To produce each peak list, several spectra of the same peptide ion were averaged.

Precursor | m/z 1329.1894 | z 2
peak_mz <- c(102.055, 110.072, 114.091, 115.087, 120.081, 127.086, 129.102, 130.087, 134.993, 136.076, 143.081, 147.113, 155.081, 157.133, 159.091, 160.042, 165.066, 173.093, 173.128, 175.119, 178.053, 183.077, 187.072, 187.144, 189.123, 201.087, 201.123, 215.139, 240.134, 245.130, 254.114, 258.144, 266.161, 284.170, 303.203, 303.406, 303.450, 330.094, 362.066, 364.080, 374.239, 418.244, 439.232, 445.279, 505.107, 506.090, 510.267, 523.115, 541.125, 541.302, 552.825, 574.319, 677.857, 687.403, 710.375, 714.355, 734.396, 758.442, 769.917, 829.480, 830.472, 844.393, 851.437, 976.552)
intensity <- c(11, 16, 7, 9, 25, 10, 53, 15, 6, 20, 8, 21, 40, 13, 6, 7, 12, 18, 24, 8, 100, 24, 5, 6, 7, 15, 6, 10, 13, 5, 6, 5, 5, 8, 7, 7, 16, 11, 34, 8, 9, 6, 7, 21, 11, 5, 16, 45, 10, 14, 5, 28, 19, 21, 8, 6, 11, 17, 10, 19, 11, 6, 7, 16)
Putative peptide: M[Oxidation]GHAGAIIAGGKGTADEKFAALEAAGVK
ID confidence: 90%
Other candidates: nothing close
PTMs: oxidation on M1
Theoretical neutral mass: 2656.3643 Da
Protein's organism: Escherichia coli
Peak identities: 102.055 Imm-E | 110.072 Imm-H | 120.081 Imm-F | 129.102 y_1-H2O | 130.087 y_1-NH3 | 147.113 y_1 | 303.203 y_3 | 374.239 y_4 | 418.244 internal KFAA | 445.279 y_5 | 574.319 y_6 | 687.403 y_7 | 710.375 y_14^2+ | 758.442 y_8 | 829.480 y_9 | 830.472 y_9 isotope | 976.552 y_10

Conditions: Sample origin: Escherichia coli. Peptide fragmentation: HCD.